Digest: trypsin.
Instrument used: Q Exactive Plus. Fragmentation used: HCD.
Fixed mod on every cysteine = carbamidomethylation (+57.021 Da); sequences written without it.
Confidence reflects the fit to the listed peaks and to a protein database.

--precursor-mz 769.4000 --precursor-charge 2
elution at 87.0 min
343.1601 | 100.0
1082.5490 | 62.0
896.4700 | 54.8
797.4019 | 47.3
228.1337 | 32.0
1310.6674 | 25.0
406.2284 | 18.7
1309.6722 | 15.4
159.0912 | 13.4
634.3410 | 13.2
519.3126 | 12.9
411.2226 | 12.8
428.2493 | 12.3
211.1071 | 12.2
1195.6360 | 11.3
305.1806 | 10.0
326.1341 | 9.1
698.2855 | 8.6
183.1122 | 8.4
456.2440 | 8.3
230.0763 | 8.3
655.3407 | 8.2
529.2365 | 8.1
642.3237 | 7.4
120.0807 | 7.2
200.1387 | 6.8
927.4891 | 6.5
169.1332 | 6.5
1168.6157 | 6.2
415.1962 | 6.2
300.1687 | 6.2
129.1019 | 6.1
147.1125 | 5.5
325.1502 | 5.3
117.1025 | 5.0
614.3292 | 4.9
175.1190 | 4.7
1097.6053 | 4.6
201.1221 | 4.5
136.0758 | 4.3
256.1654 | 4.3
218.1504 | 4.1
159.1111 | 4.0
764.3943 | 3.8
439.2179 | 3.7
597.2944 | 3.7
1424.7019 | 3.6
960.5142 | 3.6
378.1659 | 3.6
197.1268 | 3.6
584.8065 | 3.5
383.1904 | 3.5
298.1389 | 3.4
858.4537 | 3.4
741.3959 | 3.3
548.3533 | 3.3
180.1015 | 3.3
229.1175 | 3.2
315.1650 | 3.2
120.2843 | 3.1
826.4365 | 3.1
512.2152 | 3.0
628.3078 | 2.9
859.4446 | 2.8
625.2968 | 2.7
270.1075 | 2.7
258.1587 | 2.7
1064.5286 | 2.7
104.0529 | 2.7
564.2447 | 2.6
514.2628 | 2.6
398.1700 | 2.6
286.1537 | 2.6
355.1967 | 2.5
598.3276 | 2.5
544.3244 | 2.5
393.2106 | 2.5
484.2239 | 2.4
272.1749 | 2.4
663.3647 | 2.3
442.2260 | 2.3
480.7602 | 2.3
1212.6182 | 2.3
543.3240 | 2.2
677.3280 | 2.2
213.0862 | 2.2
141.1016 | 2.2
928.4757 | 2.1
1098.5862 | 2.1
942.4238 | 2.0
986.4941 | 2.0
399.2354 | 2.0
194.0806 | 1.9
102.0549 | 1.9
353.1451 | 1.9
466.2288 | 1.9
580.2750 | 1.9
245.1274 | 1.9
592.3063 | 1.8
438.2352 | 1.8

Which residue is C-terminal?
That is lysine (K).

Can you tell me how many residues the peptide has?
13 residues long.

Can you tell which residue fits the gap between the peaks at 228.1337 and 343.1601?
Gap 115.0264: aspartate (D), residue mass 115.0269.

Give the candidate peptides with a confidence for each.
LNDLWVYDITSAK (secure, 99%)

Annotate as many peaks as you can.
343.1601 is b3, 1082.5490 is y9, 896.4700 is y8, 797.4019 is y7, 228.1337 is b2, 1310.6674 is y11, 406.2284 is y4, 159.0912 is imm(W), 634.3410 is y6, 519.3126 is y5, 428.2493 is a4, 211.1071 is b2-NH3, 1195.6360 is y10, 305.1806 is y3, 326.1341 is b3-NH3, 456.2440 is b4, 230.0763 is internal ND, 529.2365 is internal NDLW, 642.3237 is b5, 200.1387 is a2, 415.1962 is internal DLW, 300.1687 is internal LW, 129.1019 is y1-H2O, 147.1125 is y1, 325.1502 is b3-H2O, 614.3292 is a5, 201.1221 is y2-NH3, 136.0758 is imm(Y), 218.1504 is y2, 439.2179 is b4-NH3, 1424.7019 is y12, 378.1659 is internal VYD, 741.3959 is b6, 229.1175 is internal DL, 315.1650 is a3, 625.2968 is b5-NH3, 258.1587 is internal WV-CO, 564.2447 is internal WVYD, 514.2628 is internal DLWV, 286.1537 is internal WV, 272.1749 is internal LW-CO, 399.2354 is internal LWV, 438.2352 is b4-H2O

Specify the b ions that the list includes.
b2, b3, b4, b5 and b6.